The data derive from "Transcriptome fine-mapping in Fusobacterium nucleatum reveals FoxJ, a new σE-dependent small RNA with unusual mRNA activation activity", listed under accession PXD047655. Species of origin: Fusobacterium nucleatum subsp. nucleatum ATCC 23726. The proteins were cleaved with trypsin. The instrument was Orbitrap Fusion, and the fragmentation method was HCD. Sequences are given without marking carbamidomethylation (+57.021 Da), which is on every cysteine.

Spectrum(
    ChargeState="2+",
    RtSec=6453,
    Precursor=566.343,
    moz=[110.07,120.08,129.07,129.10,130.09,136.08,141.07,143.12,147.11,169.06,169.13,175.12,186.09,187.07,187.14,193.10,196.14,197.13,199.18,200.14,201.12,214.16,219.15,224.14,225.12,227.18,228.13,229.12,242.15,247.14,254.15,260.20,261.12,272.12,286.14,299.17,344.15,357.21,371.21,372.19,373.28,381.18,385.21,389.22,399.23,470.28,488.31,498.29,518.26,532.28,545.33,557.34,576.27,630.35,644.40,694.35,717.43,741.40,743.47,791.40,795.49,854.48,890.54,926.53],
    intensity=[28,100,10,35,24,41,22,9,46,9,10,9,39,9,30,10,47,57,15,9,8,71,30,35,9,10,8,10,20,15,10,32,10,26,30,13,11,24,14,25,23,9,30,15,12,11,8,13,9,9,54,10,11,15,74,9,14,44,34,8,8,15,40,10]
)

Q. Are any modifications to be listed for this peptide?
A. No modification to report.

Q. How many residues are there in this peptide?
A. Length: 10 residues.

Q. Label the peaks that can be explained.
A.
mz,ion
147.11,y1
260.20,y2
373.28,y3
488.31,y4
545.33,y5
644.40,y6
743.47,y7
890.54,y8
242.15,b2
389.22,b3
129.10,y1-H2O
130.09,y1-NH3
224.14,b2-H2O
225.12,b2-NH3
371.21,b3-H2O
372.19,b3-NH3
470.28,b4-H2O
741.40,b7-H2O
854.48,b8-H2O
214.16,a2
557.34,precursor-H2O^2+
199.18,int(LI-CO)
201.12,int(DL-CO)
219.15,int(FV-CO)
227.18,int(LI)
229.12,int(DL)
247.14,int(FV)
272.12,int(VGD)
286.14,int(GDL)
385.21,int(VGDL)
399.23,int(GDLI)
120.08,F immonium

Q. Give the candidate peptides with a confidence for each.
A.
- QLFVVGDLIK, almost certain

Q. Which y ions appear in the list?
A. y1, y2, y3, y4, y5, y6, y7 and y8.